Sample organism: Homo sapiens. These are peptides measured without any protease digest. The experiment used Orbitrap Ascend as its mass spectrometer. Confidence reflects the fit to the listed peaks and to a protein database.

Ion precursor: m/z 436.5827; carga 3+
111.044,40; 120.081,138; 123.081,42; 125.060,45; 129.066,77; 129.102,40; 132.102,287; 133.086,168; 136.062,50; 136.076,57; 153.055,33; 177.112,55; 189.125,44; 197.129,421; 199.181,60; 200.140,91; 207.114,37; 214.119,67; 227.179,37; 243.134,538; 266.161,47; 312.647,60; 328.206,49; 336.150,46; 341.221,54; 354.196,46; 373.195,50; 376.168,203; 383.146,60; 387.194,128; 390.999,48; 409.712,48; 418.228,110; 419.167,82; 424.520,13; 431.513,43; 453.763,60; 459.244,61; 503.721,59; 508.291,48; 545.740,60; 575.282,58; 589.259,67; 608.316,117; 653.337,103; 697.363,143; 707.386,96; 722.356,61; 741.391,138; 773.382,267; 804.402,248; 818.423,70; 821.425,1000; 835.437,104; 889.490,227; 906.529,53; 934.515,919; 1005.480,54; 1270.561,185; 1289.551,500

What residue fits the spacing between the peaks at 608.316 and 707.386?
The residue mass of valine (V) is 99.068, which matches the gap of 99.070.

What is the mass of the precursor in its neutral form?
It is 1306.726 Da, since (m/z − 1.00728) × 3 gives that value.

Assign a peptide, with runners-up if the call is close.
  KHENVVNLIEI | 99%

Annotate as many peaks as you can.
mz,ion
132.102,y1
214.119,internal NV
243.134,y2-H2O
266.161,b2
341.221,internal NLI
354.196,b6^2
459.244,b8-NH3^2
608.316,b5
707.386,b6
804.402,b7-NH3
821.425,b7
934.515,b8

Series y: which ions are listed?
y1.

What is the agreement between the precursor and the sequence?
Calculated m/z: 436.5821; error: +1.4 ppm.

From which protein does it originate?
Cyclin-dependent kinase 9 (CDK9, P50750), residues 74 to 84.

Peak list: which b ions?
b2, b5, b6, b7 and b8.